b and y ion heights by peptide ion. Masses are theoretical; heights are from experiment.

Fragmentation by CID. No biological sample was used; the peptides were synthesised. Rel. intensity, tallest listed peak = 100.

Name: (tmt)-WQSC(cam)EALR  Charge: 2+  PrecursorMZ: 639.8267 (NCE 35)
[288.203, 3] = y2
[324.660, 7] = y5^2
[359.240, 62] = y3
[416.250, 46] = b1
[488.283, 4] = y4
[544.308, 42] = b2
[648.313, 7] = y5
[735.345, 42] = y6
[791.371, 18] = b4
[863.404, 68] = y7
[920.413, 100] = b5
[991.451, 80] = b6
[1104.535, 67] = b7

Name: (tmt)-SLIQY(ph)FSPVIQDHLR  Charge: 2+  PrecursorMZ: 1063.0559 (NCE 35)
[317.202, 10] = b1
[425.262, 54] = y3
[430.286, 38] = b2
[489.280, 9] = y8^2
[540.289, 12] = y4
[543.370, 40] = b3
[606.330, 5] = y10^2
[668.347, 31] = y5
[671.429, 30] = b4
[727.845, 8] = y11^2
[781.432, 33] = y6
[791.874, 9] = y12^2
[848.416, 9] = y13^2
[880.500, 12] = y7
[904.958, 7] = y14^2
[914.459, 61] = b5
[919.458, 20] = b13^2
[976.000, 38] = b14^2
[977.553, 100] = y8
[1064.585, 2] = y9
[1148.559, 27] = b7
[1211.653, 50] = y10
[1344.680, 35] = b9
[1454.683, 15] = y11
[1457.764, 30] = b10
[1582.741, 5] = y12
[1585.823, 10] = b11
[1695.825, 16] = y13
[1700.850, 47] = b12
[1808.910, 4] = y14
[1837.909, 3] = b13
[1950.993, 14] = b14

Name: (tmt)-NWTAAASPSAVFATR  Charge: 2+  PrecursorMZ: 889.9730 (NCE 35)
[276.167, 1] = y2
[344.213, 51] = b1
[347.204, 3] = y3
[376.208, 3] = y7^2
[494.272, 10] = y4
[503.769, 7] = y10^2
[530.292, 45] = b2
[593.341, 7] = y5
[631.340, 63] = b3
[664.378, 6] = y6
[702.377, 77] = b4
[751.410, 5] = y7
[773.414, 100] = b5
[844.451, 90] = b6
[848.462, 90] = y8
[931.484, 86] = b7
[935.495, 92] = y9
[1006.532, 97] = y10
[1077.569, 93] = y11
[1115.568, 6] = b9
[1148.606, 93] = y12
[1186.605, 11] = b10
[1249.654, 93] = y13
[1285.674, 21] = b11
[1432.742, 8] = b12
[1435.733, 45] = y14
[1503.779, 5] = b13
[1604.827, 8] = b14

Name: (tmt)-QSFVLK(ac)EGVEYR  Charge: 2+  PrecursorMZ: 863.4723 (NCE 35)
[338.182, 73] = y2
[358.229, 40] = b1
[376.682, 11] = y6^2
[445.261, 28] = b2
[467.225, 7] = y3
[487.797, 7] = b6^2
[552.319, 3] = b7^2
[566.293, 4] = y4
[580.829, 4] = b8^2
[592.329, 56] = b3
[623.315, 100] = y5
[630.363, 1] = b9^2
[641.346, 1] = y10^2
[691.398, 81] = b4
[694.885, 2] = b10^2
[752.357, 33] = y6
[776.416, 7] = b11^2
[804.482, 63] = b5
[922.463, 45] = y7
[974.587, 55] = b6
[1035.547, 60] = y8
[1103.630, 80] = b7
[1134.615, 40] = y9
[1160.651, 21] = b8
[1259.720, 28] = b9
[1281.684, 26] = y10
[1368.716, 72] = y11
[1388.762, 59] = b10
[1551.826, 11] = b11

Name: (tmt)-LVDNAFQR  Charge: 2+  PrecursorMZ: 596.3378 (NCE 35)
[175.119, 3] = y1
[303.178, 1] = y2
[343.254, 19] = b1
[442.323, 11] = b2
[450.246, 3] = y3
[521.283, 22] = y4
[557.350, 100] = b3
[635.326, 83] = y5
[671.393, 9] = b4
[742.430, 22] = b5
[750.353, 10] = y6
[849.421, 21] = y7
[889.498, 15] = b6
[1017.557, 14] = b7

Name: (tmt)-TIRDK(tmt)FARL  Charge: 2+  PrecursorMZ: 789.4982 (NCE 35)
[331.218, 2] = b1
[432.287, 2] = y5^2
[444.302, 2] = b2
[506.309, 2] = y4
[567.851, 1] = y7^2
[600.403, 9] = b3
[610.382, 2] = b6^2
[624.393, 4] = y8^2
[645.900, 8] = b7^2
[715.430, 100] = b4
[723.951, 79] = b8^2
[863.566, 80] = y5
[978.593, 13] = y6
[1072.688, 1] = b5
[1219.756, 1] = b6
[1247.779, 1] = y8
[1290.793, 3] = b7

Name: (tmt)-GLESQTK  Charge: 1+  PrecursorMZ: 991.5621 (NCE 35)
[287.192, 4] = b1
[376.219, 32] = y3
[400.276, 9] = b2
[463.251, 100] = y4
[529.318, 4] = b3
[592.294, 45] = y5
[705.378, 45] = y6
[744.409, 2] = b5
[845.457, 2] = b6

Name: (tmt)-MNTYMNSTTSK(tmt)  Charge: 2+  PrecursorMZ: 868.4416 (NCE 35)
[361.211, 38] = b1
[376.276, 42] = y1
[433.743, 1] = y6^2
[463.308, 45] = y2
[475.254, 41] = b2
[564.355, 53] = y3
[576.301, 51] = b3
[665.403, 41] = y4
[739.365, 100] = b4
[752.435, 60] = y5
[870.405, 4] = b5
[984.448, 41] = b6
[997.519, 86] = y7
[1071.480, 22] = b7
[1160.582, 55] = y8
[1172.528, 16] = b8
[1261.630, 31] = y9
[1273.575, 16] = b9
[1360.607, 15] = b10
[1375.672, 55] = y10

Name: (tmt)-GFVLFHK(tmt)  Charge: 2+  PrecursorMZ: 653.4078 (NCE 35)
[287.192, 17] = b1
[376.276, 93] = y1
[387.247, 2] = y4^2
[434.260, 53] = b2
[436.781, 2] = y5^2
[510.316, 3] = y6^2
[513.335, 100] = y2
[533.328, 93] = b3
[646.413, 57] = b4
[660.403, 47] = y3
[773.487, 74] = y4
[793.481, 77] = b5
[872.556, 38] = y5
[930.540, 40] = b6
[1019.624, 9] = y6

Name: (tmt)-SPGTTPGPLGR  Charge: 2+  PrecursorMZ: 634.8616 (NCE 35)
[317.202, 42] = b1
[442.277, 3] = y4
[471.276, 3] = b3
[476.764, 1] = y10^2
[499.299, 3] = y5
[572.324, 10] = b4
[596.352, 28] = y6
[673.372, 34] = b5
[697.399, 6] = y7
[798.447, 3] = y8
[827.446, 10] = b7
[855.468, 6] = y9
[952.521, 100] = y10
[1037.583, 4] = b9
[1094.604, 6] = b10

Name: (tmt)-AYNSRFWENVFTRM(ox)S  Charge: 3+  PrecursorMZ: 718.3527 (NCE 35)
[411.227, 33] = b5^2
[642.322, 100] = b8^2
[665.346, 33] = b4
[699.344, 100] = b9^2
[748.878, 67] = b10^2
[822.412, 67] = b11^2
[872.936, 33] = b12^2
[950.986, 33] = b13^2
[999.456, 33] = y8